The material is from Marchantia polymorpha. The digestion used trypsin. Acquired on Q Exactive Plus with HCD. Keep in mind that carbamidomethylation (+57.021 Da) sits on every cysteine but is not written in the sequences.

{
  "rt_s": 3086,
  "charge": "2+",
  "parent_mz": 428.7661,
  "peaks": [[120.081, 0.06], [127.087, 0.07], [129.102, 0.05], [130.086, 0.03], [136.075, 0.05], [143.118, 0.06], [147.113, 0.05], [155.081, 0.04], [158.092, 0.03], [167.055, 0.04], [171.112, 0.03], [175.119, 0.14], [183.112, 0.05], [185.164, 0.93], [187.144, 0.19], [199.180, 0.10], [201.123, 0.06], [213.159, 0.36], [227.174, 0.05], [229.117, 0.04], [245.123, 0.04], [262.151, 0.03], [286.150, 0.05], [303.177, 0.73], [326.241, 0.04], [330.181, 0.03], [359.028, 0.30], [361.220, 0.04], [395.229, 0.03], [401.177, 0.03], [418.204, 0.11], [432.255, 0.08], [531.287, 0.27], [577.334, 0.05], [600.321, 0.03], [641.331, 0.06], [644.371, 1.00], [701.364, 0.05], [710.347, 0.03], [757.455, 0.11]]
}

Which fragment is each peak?
158.09 -> y1-NH3 | 175.12 -> y1 | 185.16 -> a2 | 199.18 -> internal IL-CO | 201.12 -> internal LD-CO | 213.16 -> b2 | 227.17 -> internal IL | 229.12 -> internal LD | 286.15 -> y2-NH3 | 303.18 -> y2 | 326.24 -> b3 | 401.18 -> y3-NH3 | 418.20 -> y3 | 531.29 -> y4 | 644.37 -> y5 | 757.46 -> y6

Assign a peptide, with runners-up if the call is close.
1. VILLDQR 0.99